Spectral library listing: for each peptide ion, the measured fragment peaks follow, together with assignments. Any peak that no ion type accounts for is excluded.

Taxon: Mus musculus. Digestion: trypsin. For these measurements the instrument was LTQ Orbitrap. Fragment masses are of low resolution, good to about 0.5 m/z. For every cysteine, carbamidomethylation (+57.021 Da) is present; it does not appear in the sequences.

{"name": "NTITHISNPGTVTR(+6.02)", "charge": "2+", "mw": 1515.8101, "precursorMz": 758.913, "peakList": [[412.2,2,"b4-H2O"],[430.3,3,"b4"],[544.5,13,"y10(2+)"],[549.2,12,"b5-H2O"],[567.2,9,"b5"],[595.0,28,"y11(2+)"],[636.4,43,"y6"],[637.6,3,"y6+i"],[651.4,10,"y12(2+)"],[662.5,14,"b6-H2O"],[663.6,5,"b6-H2O+i"],[680.5,44,"b6"],[681.6,4,"b6+i"],[749.9,68,"prec-H2O(2+)"],[837.4,100,"y8"],[838.4,16,"y8+i"],[863.4,9,"b8-H2O"],[881.4,9,"b8"],[950.6,54,"y9"],[951.6,9,"y9+i"],[1087.5,31,"y10"],[1088.7,9,"y10+i"],[1188.7,37,"y11"],[1189.7,6,"y11+i"],[1217.6,3,"b12-H2O"],[1301.8,2,"y12"]]}
Posterior probability: 99%

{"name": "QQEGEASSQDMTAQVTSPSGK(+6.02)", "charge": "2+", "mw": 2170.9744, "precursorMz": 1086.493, "peakList": [[358.3,4,"a3"],[376.2,4,"y4-H2O"],[394.4,38,"y4"],[481.4,22,"y5"],[554.4,7,"b5-H2O"],[582.5,29,"y6"],[625.5,7,"b6-H2O"],[626.4,14,"b6-NH3"],[681.5,37,"y7"],[682.7,4,"y7+i"],[712.4,3,"b7-H2O"],[713.2,7,"b7-NH3"],[791.6,5,"y8-H2O"],[792.5,11,"y8-NH3"],[809.4,34,"y8"],[880.6,26,"y9"],[881.6,3,"y9+i"],[928.4,3,"b9-NH3"],[945.5,4,"b9"],[958.7,5,"y19(2+)"],[981.6,36,"y10"],[982.5,3,"y10+i"],[1042.5,19,"b10-H2O"],[1043.5,29,"b10-NH3"],[1060.2,22,"b10"],[1077.8,100,"prec-H2O(2+)"],[1112.6,33,"y11"],[1113.7,5,"y11+i"],[1174.4,18,"b11-NH3"],[1191.4,5,"b11"],[1227.7,25,"y12"],[1228.6,10,"y12+i"],[1274.4,6,"b12-H2O"],[1338.8,5,"y13-NH3"],[1355.7,16,"y13"],[1363.6,7,"b13"],[1424.7,3,"y14-H2O"],[1442.6,38,"y14"],[1491.6,5,"b14"],[1492.5,4,"b14+i"],[1511.9,3,"y15-H2O"],[1529.8,48,"y15"],[1531.0,9,"y15+i"],[1573.6,69,"b15-NH3"],[1574.7,17,"b15-NH3+i"],[1590.8,13,"b15"],[1600.7,35,"y16"],[1601.9,9,"y16+i"],[1673.7,7,"b16-H2O"],[1674.7,20,"b16-NH3"],[1691.7,11,"b16"],[1692.6,3,"b16+i"],[1729.8,5,"y17"],[1760.7,10,"b17-H2O"],[1761.7,12,"b17-NH3"],[1778.8,18,"b17"],[1779.7,4,"b17+i"],[1786.9,11,"y18"],[1916.0,5,"y19"]]}
Posterior probability: 99%